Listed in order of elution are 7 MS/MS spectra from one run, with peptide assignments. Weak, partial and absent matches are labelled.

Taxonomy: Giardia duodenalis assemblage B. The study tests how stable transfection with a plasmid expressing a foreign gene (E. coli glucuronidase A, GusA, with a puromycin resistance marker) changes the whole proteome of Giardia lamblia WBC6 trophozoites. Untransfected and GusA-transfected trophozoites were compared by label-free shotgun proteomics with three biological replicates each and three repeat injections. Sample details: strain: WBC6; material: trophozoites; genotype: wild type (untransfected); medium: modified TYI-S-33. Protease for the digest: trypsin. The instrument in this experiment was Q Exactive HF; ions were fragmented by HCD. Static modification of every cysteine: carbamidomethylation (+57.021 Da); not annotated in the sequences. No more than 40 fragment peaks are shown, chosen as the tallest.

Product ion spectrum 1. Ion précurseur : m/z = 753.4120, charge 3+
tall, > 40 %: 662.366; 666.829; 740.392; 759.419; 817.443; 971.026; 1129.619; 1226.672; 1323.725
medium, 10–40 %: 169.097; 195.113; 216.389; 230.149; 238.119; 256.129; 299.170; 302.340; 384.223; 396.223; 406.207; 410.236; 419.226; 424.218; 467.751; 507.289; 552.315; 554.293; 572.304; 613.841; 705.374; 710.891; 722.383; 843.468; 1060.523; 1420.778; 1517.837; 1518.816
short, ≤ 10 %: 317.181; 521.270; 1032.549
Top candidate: STKPSAPAPPPPPSKPTVSASGAK picked at isotope +1 (prob. 0.90)
Modified residues: none
Molecular formula: C100H165N27O32
Monoisotopic mass: 2256.2114 Da
Backbone bonds with an ion: 8 of 23
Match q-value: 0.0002
Fragment matches: {"y16²⁺": 759.419, "b8": 740.392, "y13": 1226.672, "y14": 1323.725, "y14²⁺": 662.366, "y9": 817.443, "y21²⁺": 971.026, "y12": 1129.619, "y15²⁺": 710.891, "y15": 1420.778, "int. PSAPA": 424.218, "b9²⁺": 419.226, "y13²⁺": 613.841, "b6": 572.304, "y16": 1517.837, "int. PSA": 256.129, "int. PSA-H2O": 238.119, "y18²⁺": 843.468, "int. PP": 195.113, "b10²⁺": 467.751, "int. PPPSK": 507.289, "b8-H2O": 722.383, "int. KPSA": 384.223, "b6-H2O": 554.293, "b3-H2O": 299.170, "int. AP": 169.097, "int. TK": 230.149, "b4-H2O": 396.223, "int. PSAPAP": 521.270, "b3": 317.181}

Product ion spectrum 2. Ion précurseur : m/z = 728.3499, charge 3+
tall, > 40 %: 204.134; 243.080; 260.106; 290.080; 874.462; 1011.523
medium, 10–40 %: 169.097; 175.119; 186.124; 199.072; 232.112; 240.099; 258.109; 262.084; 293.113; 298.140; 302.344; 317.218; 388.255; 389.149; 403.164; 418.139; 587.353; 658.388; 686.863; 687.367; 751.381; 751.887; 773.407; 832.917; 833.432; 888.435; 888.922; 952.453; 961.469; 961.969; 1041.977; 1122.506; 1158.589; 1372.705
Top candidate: VCEQYETLFHTDAAQALGK picked at isotope +2 (prob. 0.99)
Modified residues: only the fixed ones
Molecular formula: C95H145N25O32S
Monoisotopic mass: 2180.0208 Da
Backbone bonds with an ion: 14 of 18
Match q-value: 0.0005
Fragment matches: {"b2": 260.106, "y2": 204.134, "y10": 1011.523, "y9": 874.462, "int. CE": 290.080, "y3": 317.218, "a2": 232.112, "int. CEQ": 418.139, "y11": 1158.589, "y4": 388.255, "y8": 773.407, "int. CE-CO": 262.084, "y15²⁺": 832.917, "y17²⁺ M+1": 961.969, "y7": 658.388, "b3": 389.149, "y2-H2O": 186.124, "int. EQ": 258.109, "y16-NH3²⁺": 888.435, "int. EQ-H2O": 240.099, "int. YE": 293.113, "y6": 587.353, "y14²⁺ M+1": 751.887, "y13²⁺ M+1": 687.367, "y17²⁺": 961.469, "y13²⁺": 686.863, "y17-H2O²⁺": 952.453, "y14²⁺": 751.381}

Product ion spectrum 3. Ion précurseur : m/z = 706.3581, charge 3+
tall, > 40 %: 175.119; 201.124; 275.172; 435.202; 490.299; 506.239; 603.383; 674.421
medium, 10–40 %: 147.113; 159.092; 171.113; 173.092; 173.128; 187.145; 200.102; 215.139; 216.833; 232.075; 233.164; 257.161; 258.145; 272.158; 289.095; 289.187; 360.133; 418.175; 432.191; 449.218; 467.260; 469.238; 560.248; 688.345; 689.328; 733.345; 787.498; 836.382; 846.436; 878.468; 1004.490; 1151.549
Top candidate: AGAATLDQADDADNLAITTLR picked at isotope +1 (prob. 0.90)
Modified residues: none
Molecular formula: C87H146N26O35
Monoisotopic mass: 2115.0444 Da
Backbone bonds with an ion: 6 of 20
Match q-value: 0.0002
Fragment matches: {"y6": 674.421, "y5": 603.383, "y4": 490.299, "y1": 175.119, "b3": 200.102, "y7": 787.498, "b6-H2O": 467.260}

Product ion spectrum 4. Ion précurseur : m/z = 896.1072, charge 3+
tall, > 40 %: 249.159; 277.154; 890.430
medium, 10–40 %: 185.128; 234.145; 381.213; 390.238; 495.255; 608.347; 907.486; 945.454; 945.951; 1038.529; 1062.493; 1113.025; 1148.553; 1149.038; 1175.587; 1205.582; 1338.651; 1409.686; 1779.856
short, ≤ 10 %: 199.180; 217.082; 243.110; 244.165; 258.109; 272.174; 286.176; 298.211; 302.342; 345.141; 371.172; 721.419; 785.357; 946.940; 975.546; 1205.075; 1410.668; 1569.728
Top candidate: YLIATSEQPLCAYHMGEIINFSK picked at isotope +1 (prob. 0.99)
Modified residues: only the fixed ones
Molecular formula: C121H185N29O36S2
Monoisotopic mass: 2684.2978 Da
Backbone bonds with an ion: 15 of 22
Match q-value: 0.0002
Fragment matches: {"b2": 277.154, "a2": 249.159, "y15²⁺": 890.430, "y15": 1779.856, "y16-NH3²⁺": 945.951, "y18²⁺": 1062.493, "y4": 495.255, "y10": 1175.587, "y2": 234.145, "b3": 390.238, "y19²⁺": 1113.025, "y8": 907.486, "int. IA": 185.128, "y3": 381.213, "y9": 1038.529, "y16-H2O²⁺": 945.454, "y11": 1338.651, "y12": 1409.686, "y21²⁺ M+1": 1205.582, "y13": 1569.728, "y13²⁺": 785.357, "int. SEQ": 345.141, "int. EQ": 258.109, "int. IAT": 286.176, "y21²⁺": 1205.075, "int. SE": 217.082, "int. LIA": 298.211, "y6": 721.419, "int. PLC": 371.172}

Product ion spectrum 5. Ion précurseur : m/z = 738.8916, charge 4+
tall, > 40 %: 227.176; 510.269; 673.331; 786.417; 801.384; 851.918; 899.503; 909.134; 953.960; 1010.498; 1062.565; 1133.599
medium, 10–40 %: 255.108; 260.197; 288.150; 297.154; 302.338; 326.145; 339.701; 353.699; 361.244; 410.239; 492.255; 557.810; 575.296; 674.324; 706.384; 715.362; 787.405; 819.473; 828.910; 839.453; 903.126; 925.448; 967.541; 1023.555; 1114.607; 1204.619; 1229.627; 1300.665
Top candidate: IIPVGTHTLIGFTGDEADFKDSLYTLK picked at isotope +1 (prob. 0.99)
Modified residues: none
Molecular formula: C136H211N31O42
Monoisotopic mass: 2950.5328 Da
Backbone bonds with an ion: 15 of 26
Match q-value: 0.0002
Fragment matches: {"y17²⁺": 953.960, "y25³⁺": 909.134, "b2": 227.176, "y15²⁺": 851.918, "y18²⁺": 1010.498, "y14²⁺": 801.384, "y7": 839.453, "b8": 819.473, "int. PVGTH": 492.255, "y10": 1229.627, "y3": 361.244, "y9": 1114.607, "y12²⁺": 715.362, "y8": 967.541, "y9²⁺": 557.810, "y2": 260.197, "y11": 1300.665, "y16²⁺": 925.448, "b8²⁺": 410.239}

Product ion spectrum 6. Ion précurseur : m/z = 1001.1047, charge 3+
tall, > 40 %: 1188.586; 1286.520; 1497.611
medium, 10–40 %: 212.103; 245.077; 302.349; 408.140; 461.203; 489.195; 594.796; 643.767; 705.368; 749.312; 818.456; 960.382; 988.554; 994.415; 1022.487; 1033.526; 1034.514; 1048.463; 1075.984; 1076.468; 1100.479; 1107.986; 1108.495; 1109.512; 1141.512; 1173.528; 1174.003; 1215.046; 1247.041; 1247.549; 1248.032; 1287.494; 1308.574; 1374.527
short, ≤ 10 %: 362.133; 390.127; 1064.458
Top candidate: EDYVFMAQLNENAERYDEM(ox)VETMR picked at isotope +2 (prob. 0.40); EDYVFMAQLNENAERYDEMVETM(ox)R picked at isotope +2 (prob. 0.15)
Localization is not certain.
Fragment matches, taking the likeliest candidate: {"b3": 408.140, "b2": 245.077, "y20²⁺ M+1": 1247.549, "y18²⁺ M+1": 1108.495, "y20-CH4SO²⁺": 1215.046, "b19-H2O²⁺": 1174.003, "y19²⁺": 1173.528, "y20²⁺": 1247.041, "b4-H2O": 489.195, "y19-CH4SO²⁺": 1141.512, "y18-CH4SO²⁺": 1075.984, "y18²⁺": 1107.986, "parent-H2O³⁺": 994.415, "int. VETM": 461.203, "b18-H2O²⁺": 1100.479, "b3-H2O": 390.127}

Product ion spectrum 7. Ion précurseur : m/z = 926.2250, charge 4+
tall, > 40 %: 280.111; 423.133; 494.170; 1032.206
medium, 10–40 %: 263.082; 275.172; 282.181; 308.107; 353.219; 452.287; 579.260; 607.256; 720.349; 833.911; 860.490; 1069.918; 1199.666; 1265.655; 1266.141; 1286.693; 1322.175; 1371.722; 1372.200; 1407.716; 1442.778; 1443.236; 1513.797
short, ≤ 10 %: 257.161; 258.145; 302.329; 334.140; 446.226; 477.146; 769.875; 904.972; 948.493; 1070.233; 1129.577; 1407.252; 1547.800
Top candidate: CFDALPIAAVIDDKIFCTHGGLSPELSSLNAIQK picked at isotope +1 (prob. 0.90)
Modified residues: only the fixed ones
Molecular formula: C164H262N42O51S2
Monoisotopic mass: 3699.8641 Da
Backbone bonds with an ion: 13 of 33
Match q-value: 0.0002
Organism: Giardia duodenalis
Fragment matches: {"a2": 280.111, "b3": 423.133, "y29³⁺": 1032.206, "b4": 494.170, "y11": 1199.666, "b2": 308.107, "int. PIAA": 353.219, "int. ALP": 282.181, "y24²⁺": 1322.175, "int. PIAAV": 452.287, "y12": 1286.693, "a5": 579.260, "y25²⁺": 1371.722, "y2": 275.172, "b5": 607.256, "y30³⁺": 1069.918, "y23²⁺": 1265.655, "y8": 860.490, "y15": 1513.797, "int. FDA": 334.140, "y2-NH3": 258.145, "y26²⁺": 1407.252, "y29²⁺": 1547.800, "y2-H2O": 257.161}